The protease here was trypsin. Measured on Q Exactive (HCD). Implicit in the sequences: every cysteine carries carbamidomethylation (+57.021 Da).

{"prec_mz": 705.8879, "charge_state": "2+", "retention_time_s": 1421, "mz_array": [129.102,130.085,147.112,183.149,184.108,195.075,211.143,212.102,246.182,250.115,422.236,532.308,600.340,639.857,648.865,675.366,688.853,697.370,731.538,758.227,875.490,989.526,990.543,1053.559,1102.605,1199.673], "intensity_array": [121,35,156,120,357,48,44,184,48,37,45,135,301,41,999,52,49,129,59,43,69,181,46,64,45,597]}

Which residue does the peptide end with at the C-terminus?
Lysine (K)

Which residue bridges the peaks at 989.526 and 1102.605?
Between the peaks lies a gap of 113.079, matching leucine or isoleucine (L/I), for which the residue mass is 113.084.

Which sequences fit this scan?
NPPINTK(gg)SQAVK (prob. 0.99)

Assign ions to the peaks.
* 129.102 = y1-H2O
* 130.085 = y1-NH3
* 147.112 = y1
* 183.149 = int PI-CO
* 184.108 = a2
* 195.075 = b2-NH3
* 211.143 = int PI
* 212.102 = b2
* 246.182 = y2
* 422.236 = b4
* 532.308 = y5
* 600.340 = y10++
* 639.857 = y11-H2O++
* 648.865 = y11++
* 697.370 = precursor-NH3++
* 875.490 = y7
* 989.526 = y8
* 1102.605 = y9
* 1199.673 = y10

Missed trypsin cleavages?
Zero missed sites.